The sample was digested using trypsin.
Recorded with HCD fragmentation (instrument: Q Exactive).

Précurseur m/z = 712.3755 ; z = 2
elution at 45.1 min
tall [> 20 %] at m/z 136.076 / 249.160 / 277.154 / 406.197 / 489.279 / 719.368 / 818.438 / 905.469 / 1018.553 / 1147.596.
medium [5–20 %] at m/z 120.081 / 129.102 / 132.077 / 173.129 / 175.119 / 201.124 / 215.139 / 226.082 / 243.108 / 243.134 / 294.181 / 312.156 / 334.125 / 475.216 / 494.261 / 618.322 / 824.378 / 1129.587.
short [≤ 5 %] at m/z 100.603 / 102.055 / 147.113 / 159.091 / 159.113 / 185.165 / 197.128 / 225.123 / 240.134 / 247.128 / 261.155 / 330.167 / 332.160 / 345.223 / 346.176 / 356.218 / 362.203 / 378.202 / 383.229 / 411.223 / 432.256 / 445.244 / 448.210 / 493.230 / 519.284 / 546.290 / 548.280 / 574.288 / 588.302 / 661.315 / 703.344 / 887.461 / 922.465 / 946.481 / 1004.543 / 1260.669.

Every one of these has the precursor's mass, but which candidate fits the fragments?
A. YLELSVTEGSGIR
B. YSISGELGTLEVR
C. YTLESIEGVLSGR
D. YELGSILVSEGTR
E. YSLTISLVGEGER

YLELSVTEGSGIR, listed as A. How many b and y ions match? 14 for A, 2 for B, 4 for C, 4 for D and 2 for E.

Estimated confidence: 99%
Interpreted peaks: [(102.055, "imm(E)"), (136.076, "imm(Y)"), (173.129, "LS-CO internal"), (175.119, "y1"), (201.124, "LS internal"), (215.139, "LE-CO internal"), (225.123, "LE-H2O internal"), (243.134, "LE internal"), (249.160, "a2"), (277.154, "b2"), (312.156, "ELS-H2O internal"), (330.167, "ELS internal"), (345.223, "y3"), (356.218, "LEL internal"), (378.202, "a3"), (406.197, "b3"), (432.256, "y4"), (489.279, "y5"), (519.284, "b4"), (588.302, "b5-H2O"), (618.322, "y6"), (719.368, "y7"), (818.438, "y8"), (887.461, "y9-H2O"), (905.469, "y9"), (1018.553, "y10"), (1129.587, "y11-H2O"), (1147.596, "y11"), (1260.669, "y12")]